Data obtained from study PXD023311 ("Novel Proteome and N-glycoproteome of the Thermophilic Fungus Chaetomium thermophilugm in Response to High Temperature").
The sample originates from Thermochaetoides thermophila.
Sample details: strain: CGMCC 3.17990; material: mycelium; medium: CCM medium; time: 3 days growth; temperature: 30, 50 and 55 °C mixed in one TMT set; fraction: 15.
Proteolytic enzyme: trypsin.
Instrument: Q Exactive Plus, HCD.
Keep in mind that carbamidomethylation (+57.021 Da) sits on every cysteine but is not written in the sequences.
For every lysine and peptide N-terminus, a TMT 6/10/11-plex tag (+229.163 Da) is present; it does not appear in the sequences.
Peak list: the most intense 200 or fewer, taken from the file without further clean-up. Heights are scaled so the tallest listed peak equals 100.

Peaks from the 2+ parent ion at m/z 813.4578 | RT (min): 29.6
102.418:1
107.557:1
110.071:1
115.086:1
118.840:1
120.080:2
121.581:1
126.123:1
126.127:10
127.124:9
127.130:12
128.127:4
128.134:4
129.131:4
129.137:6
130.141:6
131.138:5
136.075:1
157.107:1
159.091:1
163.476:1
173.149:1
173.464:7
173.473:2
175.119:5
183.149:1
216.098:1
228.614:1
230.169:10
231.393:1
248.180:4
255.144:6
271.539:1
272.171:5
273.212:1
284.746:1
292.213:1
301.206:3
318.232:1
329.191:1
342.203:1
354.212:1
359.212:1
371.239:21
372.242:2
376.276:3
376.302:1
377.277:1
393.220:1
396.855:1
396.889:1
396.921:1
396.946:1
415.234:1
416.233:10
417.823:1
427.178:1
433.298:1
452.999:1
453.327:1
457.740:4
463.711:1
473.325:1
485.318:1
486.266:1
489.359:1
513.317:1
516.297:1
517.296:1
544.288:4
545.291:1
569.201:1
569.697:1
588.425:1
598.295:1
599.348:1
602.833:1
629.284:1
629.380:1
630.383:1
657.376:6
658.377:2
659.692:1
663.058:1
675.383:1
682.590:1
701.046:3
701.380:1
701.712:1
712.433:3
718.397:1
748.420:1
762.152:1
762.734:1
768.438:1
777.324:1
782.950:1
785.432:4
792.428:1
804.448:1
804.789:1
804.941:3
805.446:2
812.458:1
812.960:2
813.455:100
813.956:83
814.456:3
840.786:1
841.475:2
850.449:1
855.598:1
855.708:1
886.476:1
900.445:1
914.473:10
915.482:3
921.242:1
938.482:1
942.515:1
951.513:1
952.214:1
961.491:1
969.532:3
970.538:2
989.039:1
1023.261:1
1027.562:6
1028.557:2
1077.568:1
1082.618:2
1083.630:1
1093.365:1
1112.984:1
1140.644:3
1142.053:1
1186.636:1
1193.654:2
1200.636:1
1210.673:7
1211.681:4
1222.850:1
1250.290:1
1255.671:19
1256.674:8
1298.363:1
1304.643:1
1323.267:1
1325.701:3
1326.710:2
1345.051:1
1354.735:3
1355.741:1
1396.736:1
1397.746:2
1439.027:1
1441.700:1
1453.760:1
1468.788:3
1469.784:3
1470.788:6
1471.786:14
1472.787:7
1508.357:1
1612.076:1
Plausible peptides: {"ADQIQELLDVPR": 0.99}
Modified residues: only the fixed ones
Elemental formula: C68[13C]4H121N18[15N]O23
Calculated monoisotopic mass: 1624.8987 Da
Precursor mass error: +1.4 ppm
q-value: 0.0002
Protein's organism: Chaetomium thermophilum
Observed mass: 1624.901 Da
Fragment assignments:
  126.12 reporter ion
  126.13 reporter ion
  127.12 reporter ion
  127.13 reporter ion
  128.13 reporter ion
  128.13 reporter ion
  129.13 reporter ion
  129.14 reporter ion
  130.14 reporter ion
  131.14 reporter ion
  157.11 y1-H2O
  175.12 y1
  230.17 intact tag
  255.14 y2-NH3
  272.17 y2
  273.21 a1
  301.21 b1
  342.20 internal-LLD
  354.21 y3-NH3
  371.24 y3
  372.24 y3 13C
  416.23 b2
  486.27 y4
  516.30 a3
  544.29 b3
  545.29 b3 13C
  599.35 y5
  629.38 a4
  630.38 a4 13C
  657.38 b4
  658.38 b4 13C
  712.43 y6
  785.43 b5
  804.45 precursor-H2O^2
  804.94 precursor-NH3^2
  805.45 precursor-NH3^2 13C
  813.46 precursor^2
  813.96 precursor^2 13C
  814.46 precursor^2 13C2
  841.48 y7
  886.48 a6
  914.47 b6
  915.48 b6 13C
  969.53 y8
  970.54 y8 13C
  1027.56 b7
  1028.56 b7 13C
  1082.62 y9
  1083.63 y9 13C
  1140.64 b8
  1193.65 y10-NH3
  1210.67 y10
  1211.68 y10 13C
  1255.67 b9
  1256.67 b9 13C
  1325.70 y11
  1326.71 y11 13C
  1354.74 b10
  1355.74 b10 13C